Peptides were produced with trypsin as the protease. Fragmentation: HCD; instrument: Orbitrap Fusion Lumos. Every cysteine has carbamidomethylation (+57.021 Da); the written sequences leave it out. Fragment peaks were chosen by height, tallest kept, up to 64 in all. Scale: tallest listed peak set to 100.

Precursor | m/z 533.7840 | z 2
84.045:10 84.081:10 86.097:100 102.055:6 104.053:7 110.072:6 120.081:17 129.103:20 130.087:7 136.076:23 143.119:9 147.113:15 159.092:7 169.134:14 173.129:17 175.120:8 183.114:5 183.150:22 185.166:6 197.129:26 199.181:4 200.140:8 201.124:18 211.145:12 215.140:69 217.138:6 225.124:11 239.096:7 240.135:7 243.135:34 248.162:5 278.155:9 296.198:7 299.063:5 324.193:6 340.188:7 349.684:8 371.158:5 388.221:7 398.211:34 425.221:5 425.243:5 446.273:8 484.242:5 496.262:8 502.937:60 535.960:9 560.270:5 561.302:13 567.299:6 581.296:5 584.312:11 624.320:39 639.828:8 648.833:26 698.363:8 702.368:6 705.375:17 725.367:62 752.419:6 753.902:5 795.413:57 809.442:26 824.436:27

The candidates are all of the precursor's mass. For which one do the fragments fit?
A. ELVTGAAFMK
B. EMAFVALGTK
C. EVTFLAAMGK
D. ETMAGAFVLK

Option A.

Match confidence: 99%
Assignments: 84.05 [immonium E-H2O], 84.08 [immonium K-NH3], 86.10 [immonium L/I], 102.06 [a1], 104.05 [immonium M], 120.08 [immonium F], 129.10 [y1-H2O], 130.09 [y1-NH3], 147.11 [y1], 173.13 [internal-VT-CO], 183.11 [internal-VT-H2O], 201.12 [internal-VT], 215.14 [a2], 225.12 [b2-H2O], 243.14 [b2], 278.16 [y2], 324.19 [b3-H2O], 425.22 [y3], 425.24 [b4-H2O], 496.26 [y4], 567.30 [y5], 624.32 [y6], 725.37 [y7], 824.44 [y8]